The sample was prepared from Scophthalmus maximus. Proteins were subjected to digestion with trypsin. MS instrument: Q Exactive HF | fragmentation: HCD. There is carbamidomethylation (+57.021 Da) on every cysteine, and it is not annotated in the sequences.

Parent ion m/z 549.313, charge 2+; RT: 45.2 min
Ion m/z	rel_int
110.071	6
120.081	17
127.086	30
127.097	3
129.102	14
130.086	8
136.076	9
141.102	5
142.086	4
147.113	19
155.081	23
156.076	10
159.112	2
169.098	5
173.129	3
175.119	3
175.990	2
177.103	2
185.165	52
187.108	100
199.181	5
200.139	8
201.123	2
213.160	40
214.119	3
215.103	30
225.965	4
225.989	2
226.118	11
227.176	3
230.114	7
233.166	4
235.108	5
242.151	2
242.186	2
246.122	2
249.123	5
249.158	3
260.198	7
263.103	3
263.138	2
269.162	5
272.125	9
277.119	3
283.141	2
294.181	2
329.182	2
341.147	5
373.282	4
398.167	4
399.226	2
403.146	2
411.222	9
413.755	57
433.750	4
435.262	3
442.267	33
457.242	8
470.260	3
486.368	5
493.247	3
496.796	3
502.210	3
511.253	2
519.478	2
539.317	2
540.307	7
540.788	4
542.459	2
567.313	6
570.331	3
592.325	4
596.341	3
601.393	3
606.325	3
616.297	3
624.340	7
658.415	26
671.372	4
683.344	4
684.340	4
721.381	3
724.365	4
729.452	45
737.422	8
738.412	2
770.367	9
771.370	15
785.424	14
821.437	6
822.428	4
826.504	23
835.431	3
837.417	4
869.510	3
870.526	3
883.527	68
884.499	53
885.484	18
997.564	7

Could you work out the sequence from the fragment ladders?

The neutral mass calculated from the precursor m/z 549.313 and charge 2+ is 1096.611 Da.

Take water plus a proton (19.018) as the start and read the y series from the C-terminus:
y1 147.113: +128.095 = K
y2 260.198: +113.085 = L/I
y3 373.282: +113.084 = L/I
y4 486.368: +113.086 = L/I
y5 601.393: +115.025 = D
y6 658.415: +57.022 = G
y7 729.452: +71.037 = A
y8 826.504: +97.052 = P
y9 883.527: +57.023 = G
Gap from the last y ion to MH+: 214.09 = possibly D + V

Starting from a proton (1.007), the b series reads from the N-terminus:
b2 215.103: +214.096 = possibly D + V
b3 272.125: +57.022 = G

What the steps support is [214.096]GPAGDLLLK; they leave the rest open. L is written for L/I.

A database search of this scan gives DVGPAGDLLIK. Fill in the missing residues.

214.096 = DV (calculated 214.095)
Its calculated mass is 1096.613 Da, and the precursor gives 1096.611.

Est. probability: 0.99
Fragment matches: 127.086 [int GP-28], 129.102 [y1-18], 130.086 [y1-17], 141.102 [int PA-28], 147.113 [y1], 155.081 [int GP], 169.098 [int PA], 187.108 [a2], 199.181 [int LL-28], 215.103 [b2], 226.118 [int GPA], 227.176 [int LL], 242.186 [y2-18], 260.198 [y2], 272.125 [b3], 283.141 [int GPAG], 341.147 [int PAGD], 373.282 [y3], 399.226 [int GDLL], 413.755 [y8^2+], 433.750 [y9-17^2+], 442.267 [y9^2+], 486.368 [y4], 540.307 [parent-18^2+], 567.313 [int PAGDLL], 601.393 [y5], 658.415 [y6], 729.452 [y7], 826.504 [y8], 883.527 [y9]